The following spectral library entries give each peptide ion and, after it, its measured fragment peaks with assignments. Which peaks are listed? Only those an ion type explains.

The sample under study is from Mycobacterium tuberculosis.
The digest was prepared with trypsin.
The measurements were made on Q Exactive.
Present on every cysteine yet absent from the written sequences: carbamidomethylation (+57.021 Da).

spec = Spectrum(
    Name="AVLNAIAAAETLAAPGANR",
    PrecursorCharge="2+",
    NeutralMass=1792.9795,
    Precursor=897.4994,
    ions=[(1212.624,100,"y_13"),(514.277,86,"y_5"),(171.113,58,"b_2"),(870.492,57,"y_9"),(175.118,56,"y_1"),(1070.563,49,"y_11"),(1141.603,48,"y_12"),(1325.730,46,"y_14"),(143.118,42,"a_2"),(585.311,42,"y_6"),(284.199,41,"b_3")]
)
Match confidence: very high, 99%

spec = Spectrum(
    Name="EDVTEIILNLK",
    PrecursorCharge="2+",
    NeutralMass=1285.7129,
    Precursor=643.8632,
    ions=[(245.076,100,"b_2"),(374.239,70,"y_3"),(600.404,67,"y_5"),(713.490,56,"y_6"),(487.326,51,"y_4"),(341.219,48,"internal-ILN"),(201.123,43,"internal-VT"),(227.067,43,"b_2-H2O"),(842.536,39,"y_7"),(231.098,35,"internal-TE"),(228.136,32,"internal-LN"),(357.215,27,"y_3-NH3"),(130.088,27,"y_1-NH3"),(227.177,24,"internal-II")]
)
Match confidence: very high, 99%